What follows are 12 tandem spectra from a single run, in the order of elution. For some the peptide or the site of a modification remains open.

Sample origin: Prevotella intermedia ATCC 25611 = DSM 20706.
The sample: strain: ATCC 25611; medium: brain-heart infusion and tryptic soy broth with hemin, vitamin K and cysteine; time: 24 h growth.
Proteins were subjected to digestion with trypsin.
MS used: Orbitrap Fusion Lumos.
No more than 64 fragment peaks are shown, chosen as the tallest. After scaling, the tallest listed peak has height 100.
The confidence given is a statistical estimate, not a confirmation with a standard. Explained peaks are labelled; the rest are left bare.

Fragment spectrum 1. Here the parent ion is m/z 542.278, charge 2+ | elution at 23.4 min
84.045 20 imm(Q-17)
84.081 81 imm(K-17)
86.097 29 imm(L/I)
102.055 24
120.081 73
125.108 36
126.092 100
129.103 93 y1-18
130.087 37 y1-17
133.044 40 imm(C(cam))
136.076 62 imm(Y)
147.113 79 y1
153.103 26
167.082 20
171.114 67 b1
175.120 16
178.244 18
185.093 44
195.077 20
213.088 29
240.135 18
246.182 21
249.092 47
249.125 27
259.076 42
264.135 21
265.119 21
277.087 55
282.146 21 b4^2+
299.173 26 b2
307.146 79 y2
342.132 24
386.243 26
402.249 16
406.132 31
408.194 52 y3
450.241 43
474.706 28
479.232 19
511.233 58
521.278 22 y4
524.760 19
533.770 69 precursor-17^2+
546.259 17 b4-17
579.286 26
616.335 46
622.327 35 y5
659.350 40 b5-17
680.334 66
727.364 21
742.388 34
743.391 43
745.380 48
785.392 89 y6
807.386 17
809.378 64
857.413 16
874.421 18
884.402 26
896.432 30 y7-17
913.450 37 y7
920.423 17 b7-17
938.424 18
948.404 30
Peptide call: [Acetyl]-KQYTLTC[Carbamidomethyl]K
Est. probability: 0.90
Other candidates: -
Molecular formula: C47H78N12O15S; Theoretical neutral mass: 1082.5430 Da; Share of listed intensity explained: 43%; Residues whose order the peaks leave open: none

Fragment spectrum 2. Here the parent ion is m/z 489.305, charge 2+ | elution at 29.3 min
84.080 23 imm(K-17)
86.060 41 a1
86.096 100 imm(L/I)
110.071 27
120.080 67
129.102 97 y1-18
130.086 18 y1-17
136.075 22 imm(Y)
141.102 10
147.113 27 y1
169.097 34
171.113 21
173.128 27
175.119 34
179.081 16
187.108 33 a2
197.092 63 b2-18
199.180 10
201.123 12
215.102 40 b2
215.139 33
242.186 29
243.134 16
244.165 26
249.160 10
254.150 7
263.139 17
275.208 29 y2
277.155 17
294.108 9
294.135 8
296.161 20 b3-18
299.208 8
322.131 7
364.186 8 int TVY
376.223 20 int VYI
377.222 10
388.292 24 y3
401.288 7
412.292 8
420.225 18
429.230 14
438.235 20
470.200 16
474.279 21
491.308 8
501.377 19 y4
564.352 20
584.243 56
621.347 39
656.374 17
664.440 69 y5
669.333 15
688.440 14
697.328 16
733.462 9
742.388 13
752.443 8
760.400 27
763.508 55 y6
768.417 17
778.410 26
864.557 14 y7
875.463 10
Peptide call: [Acetyl]-ATVYILKK
Est. probability: 0.85
Other candidates: -
Molecular formula: C47H80N10O12; Theoretical neutral mass: 976.5957 Da; Share of listed intensity explained: 46%; Species: Prevotella intermedia; Residues whose order the peaks leave open: none

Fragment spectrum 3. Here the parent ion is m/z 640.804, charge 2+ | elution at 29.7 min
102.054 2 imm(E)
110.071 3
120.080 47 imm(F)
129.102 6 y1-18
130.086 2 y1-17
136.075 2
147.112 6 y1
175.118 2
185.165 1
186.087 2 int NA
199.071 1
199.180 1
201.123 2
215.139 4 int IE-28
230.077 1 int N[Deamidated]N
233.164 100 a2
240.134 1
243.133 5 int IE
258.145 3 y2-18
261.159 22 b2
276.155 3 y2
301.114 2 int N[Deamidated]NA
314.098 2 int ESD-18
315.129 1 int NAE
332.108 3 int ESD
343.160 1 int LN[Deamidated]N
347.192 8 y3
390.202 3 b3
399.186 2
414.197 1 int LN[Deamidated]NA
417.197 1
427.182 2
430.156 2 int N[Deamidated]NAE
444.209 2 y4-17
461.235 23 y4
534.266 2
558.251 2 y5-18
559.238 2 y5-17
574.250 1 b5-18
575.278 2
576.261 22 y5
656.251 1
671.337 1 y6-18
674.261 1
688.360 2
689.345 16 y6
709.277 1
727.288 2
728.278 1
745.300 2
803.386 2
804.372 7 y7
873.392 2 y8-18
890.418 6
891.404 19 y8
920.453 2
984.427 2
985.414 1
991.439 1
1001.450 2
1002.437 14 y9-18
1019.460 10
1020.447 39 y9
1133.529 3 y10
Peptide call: FIESDLN[Deamidated]NAEK
Est. probability: 0.98
Other candidates: -
Molecular formula: C55H85N13O22; Theoretical neutral mass: 1279.5932 Da; Share of listed intensity explained: 86%; Residues whose order the peaks leave open: none

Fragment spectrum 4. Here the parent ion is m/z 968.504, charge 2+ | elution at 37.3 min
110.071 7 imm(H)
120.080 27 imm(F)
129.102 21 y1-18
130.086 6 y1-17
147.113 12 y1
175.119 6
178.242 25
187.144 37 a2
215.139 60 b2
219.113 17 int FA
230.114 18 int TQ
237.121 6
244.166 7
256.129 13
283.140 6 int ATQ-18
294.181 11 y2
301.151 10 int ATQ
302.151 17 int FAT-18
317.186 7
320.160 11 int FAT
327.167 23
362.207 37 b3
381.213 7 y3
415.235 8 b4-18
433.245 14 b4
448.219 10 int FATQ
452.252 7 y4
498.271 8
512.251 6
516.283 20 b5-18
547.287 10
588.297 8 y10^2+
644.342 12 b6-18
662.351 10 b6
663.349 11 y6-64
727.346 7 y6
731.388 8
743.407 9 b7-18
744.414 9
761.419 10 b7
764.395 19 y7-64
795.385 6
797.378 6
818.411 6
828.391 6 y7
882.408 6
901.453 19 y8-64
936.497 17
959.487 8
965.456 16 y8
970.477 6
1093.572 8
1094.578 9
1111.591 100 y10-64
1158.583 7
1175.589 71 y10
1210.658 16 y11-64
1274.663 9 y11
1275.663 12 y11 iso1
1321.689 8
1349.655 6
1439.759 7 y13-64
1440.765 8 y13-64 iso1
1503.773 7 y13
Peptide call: TLFATQVPLHTM[Oxidation]QASFK
Est. probability: 0.99
Other candidates: -
Molecular formula: C88H138N22O25S; Theoretical neutral mass: 1934.9924 Da; Share of listed intensity explained: 76%; Residues whose order the peaks leave open: T1-L2, T5-Q6, P8-L9, M12-Q13

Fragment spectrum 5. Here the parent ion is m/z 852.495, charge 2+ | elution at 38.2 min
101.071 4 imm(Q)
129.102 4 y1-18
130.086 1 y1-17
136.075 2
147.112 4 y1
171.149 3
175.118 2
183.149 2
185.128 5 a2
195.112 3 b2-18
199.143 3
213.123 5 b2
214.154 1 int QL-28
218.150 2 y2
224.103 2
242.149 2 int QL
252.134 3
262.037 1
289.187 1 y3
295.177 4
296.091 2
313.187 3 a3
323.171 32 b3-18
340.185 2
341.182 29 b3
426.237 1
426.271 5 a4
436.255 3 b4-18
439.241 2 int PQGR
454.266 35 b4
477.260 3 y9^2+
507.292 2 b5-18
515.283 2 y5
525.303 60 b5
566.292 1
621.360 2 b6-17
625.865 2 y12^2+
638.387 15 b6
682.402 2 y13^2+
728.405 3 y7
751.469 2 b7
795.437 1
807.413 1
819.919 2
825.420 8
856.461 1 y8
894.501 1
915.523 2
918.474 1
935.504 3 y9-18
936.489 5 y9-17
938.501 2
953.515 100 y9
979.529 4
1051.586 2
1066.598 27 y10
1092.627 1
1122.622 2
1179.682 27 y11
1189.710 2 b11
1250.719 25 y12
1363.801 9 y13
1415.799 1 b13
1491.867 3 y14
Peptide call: [Delta:H(2)C(2)]-VSQLALLPQGRPEAAK
Est. probability: 0.90
Other candidates: -
Theoretical neutral mass: 1702.9730 Da; Share of listed intensity explained: 88%; Residues whose order the peaks leave open: V1-S2, G10-R11, P12-E13

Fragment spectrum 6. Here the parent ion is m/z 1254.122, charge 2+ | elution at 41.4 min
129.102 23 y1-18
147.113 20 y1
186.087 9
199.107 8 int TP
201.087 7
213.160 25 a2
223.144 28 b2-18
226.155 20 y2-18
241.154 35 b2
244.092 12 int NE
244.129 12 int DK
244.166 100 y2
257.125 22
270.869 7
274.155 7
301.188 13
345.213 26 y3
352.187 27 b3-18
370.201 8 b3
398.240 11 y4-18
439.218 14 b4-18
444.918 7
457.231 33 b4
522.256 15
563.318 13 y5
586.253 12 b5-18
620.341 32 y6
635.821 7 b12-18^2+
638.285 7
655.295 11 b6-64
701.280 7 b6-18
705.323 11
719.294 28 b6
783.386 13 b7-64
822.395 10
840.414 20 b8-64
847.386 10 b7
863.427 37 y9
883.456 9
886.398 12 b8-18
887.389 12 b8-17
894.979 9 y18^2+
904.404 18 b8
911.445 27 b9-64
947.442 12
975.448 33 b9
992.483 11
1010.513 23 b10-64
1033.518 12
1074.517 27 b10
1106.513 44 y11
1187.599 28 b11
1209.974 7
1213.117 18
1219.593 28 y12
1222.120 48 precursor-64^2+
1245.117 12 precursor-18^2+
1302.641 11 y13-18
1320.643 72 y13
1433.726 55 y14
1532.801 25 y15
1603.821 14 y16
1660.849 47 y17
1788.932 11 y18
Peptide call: [Delta:H(2)C(2)]-ITESM[Oxidation]DKGAVITLNEGGEGFATPK
Est. probability: 0.90
Other candidates: -
Theoretical neutral mass: 2506.2261 Da; Share of listed intensity explained: 86%; Residues whose order the peaks leave open: I1-T2, M5-D6, N14-E15, G16-E18, F20-A21

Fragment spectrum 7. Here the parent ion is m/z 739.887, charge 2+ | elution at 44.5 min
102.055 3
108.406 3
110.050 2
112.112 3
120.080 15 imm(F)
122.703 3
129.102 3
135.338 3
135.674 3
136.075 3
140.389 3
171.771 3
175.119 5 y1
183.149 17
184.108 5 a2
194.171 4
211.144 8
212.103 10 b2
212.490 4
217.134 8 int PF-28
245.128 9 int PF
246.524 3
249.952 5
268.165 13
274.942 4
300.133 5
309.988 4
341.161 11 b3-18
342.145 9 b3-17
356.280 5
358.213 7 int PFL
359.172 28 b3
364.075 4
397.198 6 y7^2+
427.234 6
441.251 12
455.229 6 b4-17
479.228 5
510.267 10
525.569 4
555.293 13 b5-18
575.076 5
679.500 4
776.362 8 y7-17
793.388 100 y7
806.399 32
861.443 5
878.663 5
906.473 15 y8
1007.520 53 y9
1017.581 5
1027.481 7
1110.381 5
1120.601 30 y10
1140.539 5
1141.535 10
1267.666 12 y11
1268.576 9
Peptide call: NPFLTIP[Oxidation]TSVM[Oxidation]AR
Est. probability: 0.70
Other candidates: -

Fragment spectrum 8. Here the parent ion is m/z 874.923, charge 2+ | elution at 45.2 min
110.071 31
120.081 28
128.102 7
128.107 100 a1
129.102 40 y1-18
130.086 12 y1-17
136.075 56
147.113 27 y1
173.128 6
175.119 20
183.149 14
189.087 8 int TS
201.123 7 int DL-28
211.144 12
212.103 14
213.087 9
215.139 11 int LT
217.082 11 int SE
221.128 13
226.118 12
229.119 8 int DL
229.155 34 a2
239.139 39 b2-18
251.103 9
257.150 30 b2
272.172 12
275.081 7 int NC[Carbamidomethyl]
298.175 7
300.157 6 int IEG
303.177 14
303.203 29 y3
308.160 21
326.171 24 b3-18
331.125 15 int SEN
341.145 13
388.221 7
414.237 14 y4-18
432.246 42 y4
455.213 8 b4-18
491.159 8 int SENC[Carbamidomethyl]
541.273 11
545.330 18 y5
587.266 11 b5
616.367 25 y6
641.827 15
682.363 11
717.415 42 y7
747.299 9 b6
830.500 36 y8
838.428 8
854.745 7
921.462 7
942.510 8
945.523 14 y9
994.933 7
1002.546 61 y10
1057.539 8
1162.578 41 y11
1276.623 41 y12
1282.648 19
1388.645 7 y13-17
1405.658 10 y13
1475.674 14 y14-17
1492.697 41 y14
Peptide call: [Acetyl]-ITSENC[Carbamidomethyl]GDLTAIEGVK
Est. probability: 0.75
Other candidates: -

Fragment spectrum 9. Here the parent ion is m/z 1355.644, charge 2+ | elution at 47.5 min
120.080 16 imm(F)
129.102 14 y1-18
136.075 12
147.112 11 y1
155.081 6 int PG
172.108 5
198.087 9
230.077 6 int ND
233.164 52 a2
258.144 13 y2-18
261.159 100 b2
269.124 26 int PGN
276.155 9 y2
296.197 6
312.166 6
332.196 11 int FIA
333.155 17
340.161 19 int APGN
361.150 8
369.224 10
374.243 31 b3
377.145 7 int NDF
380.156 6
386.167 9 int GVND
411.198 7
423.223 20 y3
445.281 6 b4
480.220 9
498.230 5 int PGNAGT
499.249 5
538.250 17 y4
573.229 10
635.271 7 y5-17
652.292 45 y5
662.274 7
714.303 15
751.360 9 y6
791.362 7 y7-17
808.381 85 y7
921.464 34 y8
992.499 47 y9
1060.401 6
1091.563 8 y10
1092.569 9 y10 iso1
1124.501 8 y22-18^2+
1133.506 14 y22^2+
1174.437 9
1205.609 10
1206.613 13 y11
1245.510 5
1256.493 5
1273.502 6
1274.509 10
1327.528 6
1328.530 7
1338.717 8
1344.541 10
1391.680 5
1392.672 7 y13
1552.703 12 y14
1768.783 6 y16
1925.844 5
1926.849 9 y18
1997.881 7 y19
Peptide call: LFIAPGNAGTTDC[Carbamidomethyl]GEN[Deamidated]VAIGVNDFEK
Est. probability: 0.60
Other candidates: LFIAPGNAGTTDC[Carbamidomethyl]GENVAIGVNDFEK as its M+1 isotope (confidence 0.20)
Deamidation and a 13C precursor both add about 1 Da.
Species: Prevotella intermedia

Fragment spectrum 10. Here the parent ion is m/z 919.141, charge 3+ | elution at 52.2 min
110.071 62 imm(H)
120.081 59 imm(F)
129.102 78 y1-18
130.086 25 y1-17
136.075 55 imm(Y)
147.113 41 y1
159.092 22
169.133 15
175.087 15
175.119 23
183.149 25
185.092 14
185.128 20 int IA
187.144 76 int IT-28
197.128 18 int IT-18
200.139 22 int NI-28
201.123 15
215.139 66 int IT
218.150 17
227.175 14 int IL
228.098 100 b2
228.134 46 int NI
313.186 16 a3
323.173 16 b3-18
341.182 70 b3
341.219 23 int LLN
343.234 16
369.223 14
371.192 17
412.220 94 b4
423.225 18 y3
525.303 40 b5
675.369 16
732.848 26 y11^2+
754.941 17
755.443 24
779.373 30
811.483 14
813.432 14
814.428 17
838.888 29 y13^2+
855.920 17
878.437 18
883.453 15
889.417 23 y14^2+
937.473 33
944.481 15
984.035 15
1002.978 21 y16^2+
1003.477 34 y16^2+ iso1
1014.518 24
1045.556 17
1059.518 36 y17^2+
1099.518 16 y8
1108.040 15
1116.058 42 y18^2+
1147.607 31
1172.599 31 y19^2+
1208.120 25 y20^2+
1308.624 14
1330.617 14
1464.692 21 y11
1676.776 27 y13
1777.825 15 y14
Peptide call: [Acetyl]-ANIAILLNITPDHLDRYDNQFEK
Est. probability: 0.85
Other candidates: -
Molecular formula: C123H191N33O39; Theoretical neutral mass: 2754.3977 Da; Share of listed intensity explained: 70%; Species: Prevotella intermedia; Residues whose order the peaks leave open: A1-N2, N8-I9, P11-D12, H13-D15, R16-Q20, F21-E22

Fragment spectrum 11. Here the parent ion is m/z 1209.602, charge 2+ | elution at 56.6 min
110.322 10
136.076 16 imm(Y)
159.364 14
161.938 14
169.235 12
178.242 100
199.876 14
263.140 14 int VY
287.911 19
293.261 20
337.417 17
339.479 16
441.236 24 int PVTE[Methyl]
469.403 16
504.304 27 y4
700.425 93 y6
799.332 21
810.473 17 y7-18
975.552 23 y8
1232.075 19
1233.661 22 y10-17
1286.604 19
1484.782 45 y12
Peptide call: TSSGTSWGAVYAQFFQPVTE[Methyl]IK
Est. probability: 0.40
Other candidates: -

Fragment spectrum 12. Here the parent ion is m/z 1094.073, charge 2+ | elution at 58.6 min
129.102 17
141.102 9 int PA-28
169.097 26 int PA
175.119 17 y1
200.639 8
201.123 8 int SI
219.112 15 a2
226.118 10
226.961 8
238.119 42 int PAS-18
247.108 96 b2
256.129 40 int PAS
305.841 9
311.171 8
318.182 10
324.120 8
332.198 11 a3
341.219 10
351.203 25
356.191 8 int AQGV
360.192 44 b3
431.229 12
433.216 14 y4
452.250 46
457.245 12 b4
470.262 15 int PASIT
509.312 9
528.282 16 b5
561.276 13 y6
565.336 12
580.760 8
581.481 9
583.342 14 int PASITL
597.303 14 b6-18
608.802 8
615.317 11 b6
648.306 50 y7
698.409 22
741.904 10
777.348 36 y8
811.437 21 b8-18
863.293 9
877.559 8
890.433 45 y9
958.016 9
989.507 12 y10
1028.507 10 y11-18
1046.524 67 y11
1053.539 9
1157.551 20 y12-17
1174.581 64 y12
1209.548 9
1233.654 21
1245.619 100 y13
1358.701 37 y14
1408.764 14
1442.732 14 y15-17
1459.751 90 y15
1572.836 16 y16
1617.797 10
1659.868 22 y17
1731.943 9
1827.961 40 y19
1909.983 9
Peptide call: [Delta:H(2)C(2)]-YGIPASITLAQGVLESGAGNSR
Est. probability: 0.90
Other candidates: -
Theoretical neutral mass: 2186.1331 Da; Share of listed intensity explained: 75%; Residues whose order the peaks leave open: Y1-G2, G17-A18, G19-S21